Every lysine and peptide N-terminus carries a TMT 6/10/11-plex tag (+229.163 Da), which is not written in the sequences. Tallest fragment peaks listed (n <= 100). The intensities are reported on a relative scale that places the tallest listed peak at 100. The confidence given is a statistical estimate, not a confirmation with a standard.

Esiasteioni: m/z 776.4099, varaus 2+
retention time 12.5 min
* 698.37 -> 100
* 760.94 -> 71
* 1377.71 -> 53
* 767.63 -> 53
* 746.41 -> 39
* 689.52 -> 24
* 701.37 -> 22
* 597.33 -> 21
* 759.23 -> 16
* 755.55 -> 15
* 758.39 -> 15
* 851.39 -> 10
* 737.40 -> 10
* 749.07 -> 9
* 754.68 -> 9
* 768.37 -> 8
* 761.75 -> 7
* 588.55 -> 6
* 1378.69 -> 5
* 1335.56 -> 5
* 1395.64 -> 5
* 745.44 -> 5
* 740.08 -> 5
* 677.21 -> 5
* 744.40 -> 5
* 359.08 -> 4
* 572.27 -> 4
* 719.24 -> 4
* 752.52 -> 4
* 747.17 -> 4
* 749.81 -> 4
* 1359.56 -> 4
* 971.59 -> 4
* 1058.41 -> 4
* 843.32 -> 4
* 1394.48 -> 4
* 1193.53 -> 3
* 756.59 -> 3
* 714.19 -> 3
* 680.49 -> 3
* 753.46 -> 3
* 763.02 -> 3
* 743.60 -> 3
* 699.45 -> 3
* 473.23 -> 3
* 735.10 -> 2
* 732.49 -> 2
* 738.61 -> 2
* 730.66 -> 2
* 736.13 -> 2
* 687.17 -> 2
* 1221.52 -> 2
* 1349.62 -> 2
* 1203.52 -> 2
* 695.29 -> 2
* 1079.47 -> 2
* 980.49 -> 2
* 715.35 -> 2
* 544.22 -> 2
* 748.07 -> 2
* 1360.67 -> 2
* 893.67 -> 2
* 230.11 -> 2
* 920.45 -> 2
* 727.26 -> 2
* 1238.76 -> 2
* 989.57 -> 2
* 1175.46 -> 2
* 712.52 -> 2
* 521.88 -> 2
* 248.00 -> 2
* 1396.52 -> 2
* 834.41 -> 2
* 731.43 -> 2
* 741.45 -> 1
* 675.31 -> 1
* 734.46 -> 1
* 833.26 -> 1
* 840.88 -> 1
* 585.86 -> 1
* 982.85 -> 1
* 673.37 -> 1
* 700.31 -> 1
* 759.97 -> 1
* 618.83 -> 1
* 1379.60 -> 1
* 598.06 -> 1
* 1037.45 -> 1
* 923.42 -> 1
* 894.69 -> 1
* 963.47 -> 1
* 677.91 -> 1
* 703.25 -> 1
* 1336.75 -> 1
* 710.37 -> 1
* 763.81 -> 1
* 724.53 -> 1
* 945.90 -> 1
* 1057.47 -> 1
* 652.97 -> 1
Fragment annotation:
- y7, 851.39
- y8 +E, 980.49
- y9 +V, 1079.47
- y10^2+ +N, 597.33
- b1 +E, 359.08
- b2 +N, 473.23
- b3 +V, 572.27
- b4 +E, 701.37
- b6 +AA, 843.32
- b7 +Q, 971.59
- b8 +S, 1058.41
- b9 +Y, 1221.52
- b10 +R, 1377.71
- b10^2+, 689.52
- b5-NH3, 755.55
- b9-H2O, 1203.52
- b10-H2O, 1359.56
- a3, 544.22
- a5, 744.40
- p-H2O^2+, 767.63
- b5-NH3 M+1, 756.59
- b10 M+1, 1378.69
Possible sequences: {"ENVEAAQSYRR": 0.99}
Mass error: +3.1 ppm; Source protein: Cytokine receptor-like factor 3 (CRLF3, Q8IUI8); Organism: Homo sapiens; Observed mass: 1550.805 Da

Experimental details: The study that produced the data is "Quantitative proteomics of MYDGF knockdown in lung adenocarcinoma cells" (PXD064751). The sample analysed here came from Homo sapiens. Enzyme: trypsin. Measured on Orbitrap Fusion Lumos (CID). Fragment masses are of low resolution, good to about 0.5 m/z.